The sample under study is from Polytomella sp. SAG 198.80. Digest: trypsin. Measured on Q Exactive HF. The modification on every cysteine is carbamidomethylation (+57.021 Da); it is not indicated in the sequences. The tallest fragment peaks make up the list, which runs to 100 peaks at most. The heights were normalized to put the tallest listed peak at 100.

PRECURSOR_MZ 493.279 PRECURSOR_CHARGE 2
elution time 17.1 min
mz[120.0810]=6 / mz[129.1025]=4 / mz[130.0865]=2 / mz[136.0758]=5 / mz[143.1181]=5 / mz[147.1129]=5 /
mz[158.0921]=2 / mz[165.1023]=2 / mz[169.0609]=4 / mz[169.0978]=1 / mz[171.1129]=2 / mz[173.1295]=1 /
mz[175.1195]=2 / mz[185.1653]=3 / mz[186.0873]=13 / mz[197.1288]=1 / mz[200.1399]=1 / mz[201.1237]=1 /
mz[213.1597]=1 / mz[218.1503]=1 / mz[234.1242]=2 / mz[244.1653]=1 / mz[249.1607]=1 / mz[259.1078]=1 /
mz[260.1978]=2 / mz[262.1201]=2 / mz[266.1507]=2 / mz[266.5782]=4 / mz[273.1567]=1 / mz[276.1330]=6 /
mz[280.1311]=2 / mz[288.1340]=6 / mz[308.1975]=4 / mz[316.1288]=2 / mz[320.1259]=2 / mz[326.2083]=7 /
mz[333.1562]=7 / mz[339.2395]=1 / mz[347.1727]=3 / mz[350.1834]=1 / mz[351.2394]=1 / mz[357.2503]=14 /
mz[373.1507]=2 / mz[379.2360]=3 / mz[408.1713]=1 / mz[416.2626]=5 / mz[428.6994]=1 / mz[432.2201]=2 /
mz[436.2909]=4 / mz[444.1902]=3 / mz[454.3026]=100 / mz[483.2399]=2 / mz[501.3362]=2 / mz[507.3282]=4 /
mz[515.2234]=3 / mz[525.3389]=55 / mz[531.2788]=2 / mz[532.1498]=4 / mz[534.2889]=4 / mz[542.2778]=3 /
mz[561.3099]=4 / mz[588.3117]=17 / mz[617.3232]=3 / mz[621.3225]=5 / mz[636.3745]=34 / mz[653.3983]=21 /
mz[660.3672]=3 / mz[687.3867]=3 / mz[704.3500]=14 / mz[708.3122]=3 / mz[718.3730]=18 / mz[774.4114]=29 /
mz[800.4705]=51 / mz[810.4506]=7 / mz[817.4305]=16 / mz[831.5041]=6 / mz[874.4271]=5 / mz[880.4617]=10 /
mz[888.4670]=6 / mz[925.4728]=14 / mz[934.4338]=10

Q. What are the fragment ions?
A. 147.1129 y1 +K; 260.1978 y2 +L; 357.2503 y3 +P; 454.3026 y4 +P; 525.3389 y5 +A; 653.3983 y6 +Q; 800.4705 y7 +F; 186.0873 b2 +AN; 333.1562 b3 +F; 129.1025 y1-H2O; 130.0865 y1-NH3; 339.2395 y3-H2O; 436.2909 y4-H2O; 636.3745 y6-NH3; 169.0609 b2-NH3; 316.1288 b3-NH3; 444.1902 b4-NH3; 515.2234 b5-NH3; 158.0921 a2; 169.0978 AP internal; 234.1242 NF-CO internal; 262.1201 NF internal; 266.1507 APP internal; 276.1330 FQ internal; 308.1975 PPL internal; 347.1727 FQA internal; 379.2360 APPL internal; 120.0810 imm. F

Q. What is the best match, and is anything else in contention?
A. {"ANFQAPPLK": "confident, 99%"}

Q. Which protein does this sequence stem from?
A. dihydroxy-acid dehydratase (PPAR00522_LOCUS10829, A0A7S0YG48, Polytomella parva), residues 569 to 577.

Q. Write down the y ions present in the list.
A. y1, y2, y3, y4, y5, y6 and y7.